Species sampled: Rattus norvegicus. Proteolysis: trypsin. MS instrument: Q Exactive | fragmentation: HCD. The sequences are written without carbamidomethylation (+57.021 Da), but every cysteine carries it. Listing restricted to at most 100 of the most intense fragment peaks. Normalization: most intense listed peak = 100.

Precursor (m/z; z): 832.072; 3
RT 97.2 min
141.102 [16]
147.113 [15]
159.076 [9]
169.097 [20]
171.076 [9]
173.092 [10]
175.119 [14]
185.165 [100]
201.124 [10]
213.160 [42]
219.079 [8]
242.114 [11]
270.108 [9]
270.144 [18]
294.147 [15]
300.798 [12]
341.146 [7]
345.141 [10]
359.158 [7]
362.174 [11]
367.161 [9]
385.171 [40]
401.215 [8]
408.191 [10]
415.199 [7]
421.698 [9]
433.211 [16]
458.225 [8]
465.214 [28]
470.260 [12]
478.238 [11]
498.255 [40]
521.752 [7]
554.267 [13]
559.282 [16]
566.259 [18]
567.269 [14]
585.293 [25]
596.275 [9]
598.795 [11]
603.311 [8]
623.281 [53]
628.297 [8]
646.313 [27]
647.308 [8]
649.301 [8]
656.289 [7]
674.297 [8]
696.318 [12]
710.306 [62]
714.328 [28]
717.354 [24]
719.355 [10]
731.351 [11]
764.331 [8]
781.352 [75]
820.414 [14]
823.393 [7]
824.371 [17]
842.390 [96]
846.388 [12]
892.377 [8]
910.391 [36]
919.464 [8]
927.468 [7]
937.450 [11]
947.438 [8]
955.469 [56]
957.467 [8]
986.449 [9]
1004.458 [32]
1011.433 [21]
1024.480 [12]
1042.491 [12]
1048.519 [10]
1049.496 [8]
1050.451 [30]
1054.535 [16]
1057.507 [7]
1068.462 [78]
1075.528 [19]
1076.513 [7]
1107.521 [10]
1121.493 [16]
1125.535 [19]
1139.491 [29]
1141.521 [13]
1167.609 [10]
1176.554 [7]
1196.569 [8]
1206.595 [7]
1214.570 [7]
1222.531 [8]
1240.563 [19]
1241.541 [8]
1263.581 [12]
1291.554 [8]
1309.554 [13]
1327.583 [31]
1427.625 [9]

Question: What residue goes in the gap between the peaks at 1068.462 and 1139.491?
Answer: The gap is 71.029, which matches alanine (A), residue mass 71.037.

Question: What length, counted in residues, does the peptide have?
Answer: Residue count: 25.

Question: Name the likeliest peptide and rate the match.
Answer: VIPATDLSEQISTAGTEASGTGNM[Oxidation]K - 99%

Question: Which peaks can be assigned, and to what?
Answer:
  185.17 a2
  1068.46 y11
  781.35 y8
  710.31 y7
  623.28 y6
  213.16 b2
  498.26 internal-PATDL
  385.17 internal-PATD
  910.39 y9
  1004.46 y11-CH4SO
  1327.58 y14
  1050.45 y11-H2O
  1139.49 y12
  465.21 y4
  646.31 y7-CH4SO
  717.35 y8-CH4SO
  1011.43 y10
  169.10 internal-PA
  1240.56 y13
  270.14 internal-PAT
  566.26 y5
  1054.54 b10
  141.10 internal-PA-CO
  559.28 y6-CH4SO
  1121.49 y12-H2O
  294.15 y2
  147.11 y1
  1309.55 y14-H2O
  1141.52 y23++
  1263.58 y14-CH4SO
  846.39 y9-CH4SO
  201.12 internal-LS
  1167.61 b11
  345.14 internal-SEQ
  408.19 y3
  173.09 internal-AT
  159.08 internal-GT
  1222.53 y13-H2O
  764.33 y8-NH3
  947.44 y10-CH4SO
  892.38 y9-H2O
  458.23 internal-LSEQ
  401.22 y4-CH4SO
  1176.55 y13-CH4SO
  359.16 internal-AGTE

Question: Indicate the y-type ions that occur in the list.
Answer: y1, y2, y3, y4, y5, y6, y7, y8, y9, y10, y11, y12, y13, y14 and y23.

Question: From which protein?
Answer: Glycogen phosphorylase, liver form (Pygl, P09811), residues 657 to 681.